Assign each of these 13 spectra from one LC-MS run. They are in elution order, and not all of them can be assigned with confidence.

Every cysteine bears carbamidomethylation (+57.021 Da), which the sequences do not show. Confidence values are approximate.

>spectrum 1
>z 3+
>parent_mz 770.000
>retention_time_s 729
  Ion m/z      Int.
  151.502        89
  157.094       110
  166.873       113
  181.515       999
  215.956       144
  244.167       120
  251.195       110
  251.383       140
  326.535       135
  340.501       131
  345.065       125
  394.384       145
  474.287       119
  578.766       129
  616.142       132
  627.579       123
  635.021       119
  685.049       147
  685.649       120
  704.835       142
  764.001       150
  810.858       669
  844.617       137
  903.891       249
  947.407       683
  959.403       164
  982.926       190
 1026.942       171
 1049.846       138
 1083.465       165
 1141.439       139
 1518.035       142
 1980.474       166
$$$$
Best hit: AAGGSASGEPASSNDGGERTSGEEK, probability 60%
Fragment matches: 764.001 precursor-18^3, 810.858 y(16)^2, 903.891 y(18)^2, 947.407 y(19)^2, 982.926 y(20)^2, 1083.465 y(23)^2

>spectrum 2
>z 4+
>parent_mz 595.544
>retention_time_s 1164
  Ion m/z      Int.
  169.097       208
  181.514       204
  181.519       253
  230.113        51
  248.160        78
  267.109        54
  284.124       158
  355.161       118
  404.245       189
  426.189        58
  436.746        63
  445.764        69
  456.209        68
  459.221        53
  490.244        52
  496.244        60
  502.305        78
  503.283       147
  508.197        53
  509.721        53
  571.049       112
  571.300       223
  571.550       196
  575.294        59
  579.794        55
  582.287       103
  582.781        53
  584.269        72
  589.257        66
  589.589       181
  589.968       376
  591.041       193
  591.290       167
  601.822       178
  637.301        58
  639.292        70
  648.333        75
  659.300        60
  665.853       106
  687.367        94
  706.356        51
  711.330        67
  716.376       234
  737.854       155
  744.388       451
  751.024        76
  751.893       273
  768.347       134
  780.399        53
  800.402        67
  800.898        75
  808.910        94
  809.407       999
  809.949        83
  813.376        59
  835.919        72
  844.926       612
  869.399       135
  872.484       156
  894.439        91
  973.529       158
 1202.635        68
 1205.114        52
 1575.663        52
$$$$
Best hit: unassigned
Part of the spectrum fits: EHGAMLEM(+15.99)TGEYSNAK/3 at m/z 595.26, with 267.109 b(2), 582.287 y(5), 639.292 b(6), 711.330 y(6), 768.347 y(7), 869.399 y(8)

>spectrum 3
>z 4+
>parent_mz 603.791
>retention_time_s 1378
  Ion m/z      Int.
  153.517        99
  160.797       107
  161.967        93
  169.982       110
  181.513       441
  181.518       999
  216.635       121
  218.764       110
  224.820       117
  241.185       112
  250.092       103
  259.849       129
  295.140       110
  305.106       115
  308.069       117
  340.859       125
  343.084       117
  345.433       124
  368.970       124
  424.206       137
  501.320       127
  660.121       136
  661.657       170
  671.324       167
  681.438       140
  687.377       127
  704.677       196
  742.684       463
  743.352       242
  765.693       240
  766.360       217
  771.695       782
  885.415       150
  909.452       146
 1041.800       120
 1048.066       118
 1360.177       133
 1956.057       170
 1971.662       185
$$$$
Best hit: RSAALGSGM(+15.99)HSPGHSPLCSPPHR, probability 30%
Fragment matches: 424.206 b(9)^2, 671.324 y(12)^2, 885.415 y(16)^2

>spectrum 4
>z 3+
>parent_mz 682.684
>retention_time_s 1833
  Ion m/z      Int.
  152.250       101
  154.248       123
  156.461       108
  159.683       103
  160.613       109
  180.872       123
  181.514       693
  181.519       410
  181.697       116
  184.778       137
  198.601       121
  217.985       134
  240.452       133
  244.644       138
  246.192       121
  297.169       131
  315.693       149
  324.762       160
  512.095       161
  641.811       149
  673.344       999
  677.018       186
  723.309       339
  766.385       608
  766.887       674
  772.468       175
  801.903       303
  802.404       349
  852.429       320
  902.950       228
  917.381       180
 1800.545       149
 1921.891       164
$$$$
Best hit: GALTTAWPSSSRPGSSVGTAR, probability 90%
Fragment matches: 673.344 y(14)^2, 766.385 y(15)^2, 766.887 y(15)^2+i, 801.903 y(16)^2, 802.404 y(16)^2+i, 852.429 y(17)^2, 902.950 y(18)^2

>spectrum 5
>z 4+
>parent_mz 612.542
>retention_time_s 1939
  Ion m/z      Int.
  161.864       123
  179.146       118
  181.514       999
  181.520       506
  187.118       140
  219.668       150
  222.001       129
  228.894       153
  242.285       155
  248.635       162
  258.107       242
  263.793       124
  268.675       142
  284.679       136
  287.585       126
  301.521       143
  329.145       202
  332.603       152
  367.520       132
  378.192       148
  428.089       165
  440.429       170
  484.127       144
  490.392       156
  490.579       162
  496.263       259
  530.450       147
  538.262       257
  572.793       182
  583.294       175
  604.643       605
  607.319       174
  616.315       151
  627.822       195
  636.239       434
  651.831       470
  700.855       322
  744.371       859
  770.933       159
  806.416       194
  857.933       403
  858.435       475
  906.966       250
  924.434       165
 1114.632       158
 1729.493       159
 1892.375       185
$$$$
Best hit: no confident match

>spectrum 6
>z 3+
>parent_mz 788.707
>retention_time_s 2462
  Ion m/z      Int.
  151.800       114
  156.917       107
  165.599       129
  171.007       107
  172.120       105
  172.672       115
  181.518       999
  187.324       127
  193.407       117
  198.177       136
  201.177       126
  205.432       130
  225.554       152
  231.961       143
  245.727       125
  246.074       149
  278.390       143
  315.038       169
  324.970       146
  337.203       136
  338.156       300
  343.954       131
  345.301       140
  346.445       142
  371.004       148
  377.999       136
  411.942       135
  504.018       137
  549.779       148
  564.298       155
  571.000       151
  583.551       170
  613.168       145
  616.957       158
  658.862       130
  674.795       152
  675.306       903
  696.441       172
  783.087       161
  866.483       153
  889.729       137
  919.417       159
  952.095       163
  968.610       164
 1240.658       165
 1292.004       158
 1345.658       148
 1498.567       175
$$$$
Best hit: unidentified

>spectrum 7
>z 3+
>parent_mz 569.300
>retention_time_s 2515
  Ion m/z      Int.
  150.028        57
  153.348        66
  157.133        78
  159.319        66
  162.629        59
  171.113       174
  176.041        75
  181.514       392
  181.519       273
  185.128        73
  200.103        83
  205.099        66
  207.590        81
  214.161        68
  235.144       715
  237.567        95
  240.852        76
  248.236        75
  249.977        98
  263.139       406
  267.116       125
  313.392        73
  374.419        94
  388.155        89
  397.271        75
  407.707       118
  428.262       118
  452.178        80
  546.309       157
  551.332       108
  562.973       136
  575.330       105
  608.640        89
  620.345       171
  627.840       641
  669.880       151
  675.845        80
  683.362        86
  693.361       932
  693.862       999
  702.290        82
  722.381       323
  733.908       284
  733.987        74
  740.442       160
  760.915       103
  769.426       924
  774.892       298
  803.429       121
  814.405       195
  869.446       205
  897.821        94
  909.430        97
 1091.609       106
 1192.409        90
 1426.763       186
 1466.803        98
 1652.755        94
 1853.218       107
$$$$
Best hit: no peptide assigned

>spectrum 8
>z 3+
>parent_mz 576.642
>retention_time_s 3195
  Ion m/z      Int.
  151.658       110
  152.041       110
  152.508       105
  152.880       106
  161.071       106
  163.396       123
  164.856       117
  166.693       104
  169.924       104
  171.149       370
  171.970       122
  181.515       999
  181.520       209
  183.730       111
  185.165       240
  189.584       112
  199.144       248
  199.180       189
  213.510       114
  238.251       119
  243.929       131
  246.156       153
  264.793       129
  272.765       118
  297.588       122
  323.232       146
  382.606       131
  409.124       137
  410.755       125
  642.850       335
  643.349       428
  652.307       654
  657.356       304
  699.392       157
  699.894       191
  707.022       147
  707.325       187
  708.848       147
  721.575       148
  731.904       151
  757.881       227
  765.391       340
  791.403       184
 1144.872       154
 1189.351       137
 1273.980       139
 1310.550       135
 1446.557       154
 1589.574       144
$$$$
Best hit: none found

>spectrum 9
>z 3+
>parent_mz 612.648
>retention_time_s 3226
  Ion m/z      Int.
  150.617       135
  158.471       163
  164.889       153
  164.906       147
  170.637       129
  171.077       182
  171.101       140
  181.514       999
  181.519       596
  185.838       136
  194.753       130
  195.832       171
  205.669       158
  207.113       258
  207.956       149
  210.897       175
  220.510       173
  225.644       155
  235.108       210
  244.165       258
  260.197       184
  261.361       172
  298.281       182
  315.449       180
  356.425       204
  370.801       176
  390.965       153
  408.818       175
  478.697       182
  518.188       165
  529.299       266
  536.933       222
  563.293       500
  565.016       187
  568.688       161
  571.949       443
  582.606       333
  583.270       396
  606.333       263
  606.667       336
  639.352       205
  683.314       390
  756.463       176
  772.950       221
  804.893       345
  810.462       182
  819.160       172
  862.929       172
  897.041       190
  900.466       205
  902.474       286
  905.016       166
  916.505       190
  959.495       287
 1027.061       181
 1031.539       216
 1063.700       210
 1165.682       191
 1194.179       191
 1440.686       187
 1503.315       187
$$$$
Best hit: SFASVGSAVAGPLEPGYAR, probability 60%
Fragment matches: 207.113 a(2), 235.108 b(2), 563.293 y(5), 902.474 y(8), 959.495 y(9)

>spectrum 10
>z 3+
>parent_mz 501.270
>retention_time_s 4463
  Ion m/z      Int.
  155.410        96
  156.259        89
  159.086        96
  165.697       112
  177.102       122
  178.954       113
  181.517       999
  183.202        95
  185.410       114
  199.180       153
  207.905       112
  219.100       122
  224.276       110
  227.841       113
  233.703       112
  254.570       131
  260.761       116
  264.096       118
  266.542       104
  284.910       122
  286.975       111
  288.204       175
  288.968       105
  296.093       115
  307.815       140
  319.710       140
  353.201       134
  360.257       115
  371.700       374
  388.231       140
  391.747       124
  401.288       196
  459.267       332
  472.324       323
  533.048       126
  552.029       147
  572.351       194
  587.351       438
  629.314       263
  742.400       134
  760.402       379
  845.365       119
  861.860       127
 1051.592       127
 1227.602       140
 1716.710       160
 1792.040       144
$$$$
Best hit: GFEDGLTPLLAAAAR, probability 55%
Fragment matches: 177.102 a(2), 388.231 y(4), 391.747 y(8)^2, 459.267 y(5), 572.351 y(6)

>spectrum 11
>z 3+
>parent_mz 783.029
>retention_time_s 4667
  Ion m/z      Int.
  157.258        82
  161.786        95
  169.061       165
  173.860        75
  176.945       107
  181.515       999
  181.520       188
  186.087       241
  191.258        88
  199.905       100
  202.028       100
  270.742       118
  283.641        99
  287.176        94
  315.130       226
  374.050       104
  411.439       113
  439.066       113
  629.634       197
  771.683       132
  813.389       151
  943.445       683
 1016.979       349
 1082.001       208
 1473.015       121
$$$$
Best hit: none found

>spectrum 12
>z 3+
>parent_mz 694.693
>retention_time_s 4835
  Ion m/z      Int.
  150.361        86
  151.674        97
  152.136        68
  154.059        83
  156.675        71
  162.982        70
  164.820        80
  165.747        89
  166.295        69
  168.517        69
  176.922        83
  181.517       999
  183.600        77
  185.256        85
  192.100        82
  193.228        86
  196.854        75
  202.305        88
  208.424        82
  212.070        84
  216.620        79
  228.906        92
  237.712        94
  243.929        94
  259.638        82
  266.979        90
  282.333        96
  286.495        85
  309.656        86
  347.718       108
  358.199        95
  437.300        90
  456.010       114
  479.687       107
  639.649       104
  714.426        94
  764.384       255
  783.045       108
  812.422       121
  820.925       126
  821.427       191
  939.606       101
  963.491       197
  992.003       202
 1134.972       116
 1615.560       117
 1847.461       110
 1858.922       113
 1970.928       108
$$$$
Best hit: VGGDLLTATLFHSFEYGVR, probability 60%
Fragment matches: 764.384 y(13)^2, 812.422 y(14)-17^2, 820.925 y(14)^2, 821.427 y(14)^2+i, 963.491 y(17)^2, 992.003 y(18)^2

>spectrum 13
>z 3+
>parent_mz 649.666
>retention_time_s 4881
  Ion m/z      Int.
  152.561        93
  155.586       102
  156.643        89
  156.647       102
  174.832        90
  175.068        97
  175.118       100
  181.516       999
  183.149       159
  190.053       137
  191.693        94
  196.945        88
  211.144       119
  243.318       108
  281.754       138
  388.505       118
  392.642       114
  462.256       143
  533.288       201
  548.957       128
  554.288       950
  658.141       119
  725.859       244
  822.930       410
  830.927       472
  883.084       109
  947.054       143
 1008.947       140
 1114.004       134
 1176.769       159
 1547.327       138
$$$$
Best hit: unassigned

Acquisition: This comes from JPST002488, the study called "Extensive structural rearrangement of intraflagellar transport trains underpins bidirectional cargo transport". The sample analysed here came from Chlamydomonas reinhardtii. Sample conditions: strain: CC-4422 (dhc1b-3, mt+); genotype: dhc1b-3 temperature-sensitive dynein-2 heavy chain mutant; material: cilia; treatment: 34 °C for 10 hours, in situ DSSO cross-linking; medium: Tris-acetate-phosphate (TAP); extract: DSSO cross-linked peptides, size exclusion chromatography fraction; fraction: SEC C4. Digestion enzyme: trypsin. Instrument of acquisition: Orbitrap Eclipse.